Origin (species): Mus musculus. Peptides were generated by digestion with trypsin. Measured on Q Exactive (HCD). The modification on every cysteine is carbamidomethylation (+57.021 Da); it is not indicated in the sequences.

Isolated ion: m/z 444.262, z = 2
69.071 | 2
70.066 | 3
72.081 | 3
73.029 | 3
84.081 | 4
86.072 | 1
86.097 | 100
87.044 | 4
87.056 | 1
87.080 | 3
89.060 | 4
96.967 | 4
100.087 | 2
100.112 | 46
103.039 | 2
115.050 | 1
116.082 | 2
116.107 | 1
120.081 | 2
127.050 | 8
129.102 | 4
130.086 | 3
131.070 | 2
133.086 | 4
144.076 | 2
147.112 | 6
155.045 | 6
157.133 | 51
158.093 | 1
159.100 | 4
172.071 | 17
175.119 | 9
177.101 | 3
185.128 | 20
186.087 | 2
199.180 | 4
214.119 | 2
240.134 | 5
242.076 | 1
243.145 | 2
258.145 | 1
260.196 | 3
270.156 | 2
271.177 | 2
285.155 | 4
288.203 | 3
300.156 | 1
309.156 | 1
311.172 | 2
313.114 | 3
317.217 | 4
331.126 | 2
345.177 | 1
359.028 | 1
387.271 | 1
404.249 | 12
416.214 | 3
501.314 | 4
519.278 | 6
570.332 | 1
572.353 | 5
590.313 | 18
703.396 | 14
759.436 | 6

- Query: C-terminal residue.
  Lysine (K)

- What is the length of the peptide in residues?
  Peptide length = 9 residues.

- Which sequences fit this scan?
  ALIADSGLK
Confidence: 0.99

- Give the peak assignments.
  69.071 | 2 ?
70.066 | 3 ?
72.081 | 3 ?
73.029 | 3 ?
84.081 | 4 immonium K-NH3
86.072 | 1 ?
86.097 | 100 immonium L/I
87.044 | 4 ?
87.056 | 1 ?
87.080 | 3 ?
89.060 | 4 ?
96.967 | 4 ?
100.087 | 2 ?
100.112 | 46 ?
103.039 | 2 ?
115.050 | 1 ?
116.082 | 2 ?
116.107 | 1 ?
120.081 | 2 ?
127.050 | 8 ?
129.102 | 4 y1-H2O
130.086 | 3 y1-NH3
131.070 | 2 ?
133.086 | 4 ?
144.076 | 2 ?
147.112 | 6 y1
155.045 | 6 ?
157.133 | 51 a2
158.093 | 1 ?
159.100 | 4 ?
172.071 | 17 ?
175.119 | 9 ?
177.101 | 3 ?
185.128 | 20 b2
186.087 | 2 ?
199.180 | 4 ?
214.119 | 2 ?
240.134 | 5 internal SGL-H2O
242.076 | 1 ?
243.145 | 2 ?
258.145 | 1 internal SGL
260.196 | 3 y2
270.156 | 2 ?
271.177 | 2 ?
285.155 | 4 ?
288.203 | 3 ?
300.156 | 1 internal IAD
309.156 | 1 ?
311.172 | 2 ?
313.114 | 3 ?
317.217 | 4 y3
331.126 | 2 internal ADSG
345.177 | 1 ?
359.028 | 1 ?
387.271 | 1 ?
404.249 | 12 y4
416.214 | 3 ?
501.314 | 4 ?
519.278 | 6 y5
570.332 | 1 ?
572.353 | 5 ?
590.313 | 18 y6
703.396 | 14 y7
759.436 | 6 ?

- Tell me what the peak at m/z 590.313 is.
  The peak at m/z 590.313 is assigned to y6, which represents the last 6 residues (ADSGLK), charge 1+.

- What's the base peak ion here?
  The ion at m/z 86.097 is immonium L/I, corresponding to the immonium ion of leucine or isoleucine.

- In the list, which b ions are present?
  b2.

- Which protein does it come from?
  Succinate--CoA ligase [ADP-forming] subunit beta, mitochondrial (Sucla2, Q9Z2I9), residues 418 to 426.